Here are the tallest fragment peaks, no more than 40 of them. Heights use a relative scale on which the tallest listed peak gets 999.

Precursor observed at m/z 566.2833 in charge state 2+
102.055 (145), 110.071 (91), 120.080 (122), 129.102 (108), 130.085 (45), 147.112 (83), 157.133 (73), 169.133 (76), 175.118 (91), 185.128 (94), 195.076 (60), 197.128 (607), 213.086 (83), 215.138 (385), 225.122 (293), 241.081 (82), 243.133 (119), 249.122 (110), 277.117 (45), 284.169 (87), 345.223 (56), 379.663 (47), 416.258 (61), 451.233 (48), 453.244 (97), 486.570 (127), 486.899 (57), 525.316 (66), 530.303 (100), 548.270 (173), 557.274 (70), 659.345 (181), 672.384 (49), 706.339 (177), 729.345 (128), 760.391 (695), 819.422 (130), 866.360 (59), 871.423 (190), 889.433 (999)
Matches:
#1 (ac)-SLETENAGLR: secure, 99%
Modified residues: acetylation on the N-terminus | Calculated monoisotopic mass: 1130.5568 Da | Error: -4.2 ppm | Cleavages seen: 7 of 9 | From protein: Prelamin-A/C (LMNA, P02545) | Protein positions: 51-60
Peak labels:
102.055 145 a1
110.071 91 unassigned
120.080 122 unassigned
129.102 108 unassigned
130.085 45 unassigned
147.112 83 unassigned
157.133 73 unassigned
169.133 76 unassigned
175.118 91 y1
185.128 94 unassigned
195.076 60 unassigned
197.128 607 unassigned
213.086 83 unassigned
215.138 385 a2
225.122 293 b2-H2O
241.081 82 unassigned
243.133 119 b2
249.122 110 unassigned
277.117 45 unassigned
284.169 87 unassigned
345.223 56 y3
379.663 47 unassigned
416.258 61 y4
451.233 48 unassigned
453.244 97 unassigned
486.570 127 unassigned
486.899 57 unassigned
525.316 66 unassigned
530.303 100 y5
548.270 173 unassigned
557.274 70 p-H2O^2+
659.345 181 y6
672.384 49 unassigned
706.339 177 unassigned
729.345 128 unassigned
760.391 695 y7
819.422 130 unassigned
866.360 59 unassigned
871.423 190 y8-H2O
889.433 999 y8

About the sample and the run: Origin (species): Homo sapiens. The sample was digested using trypsin. Precursors were fragmented using HCD.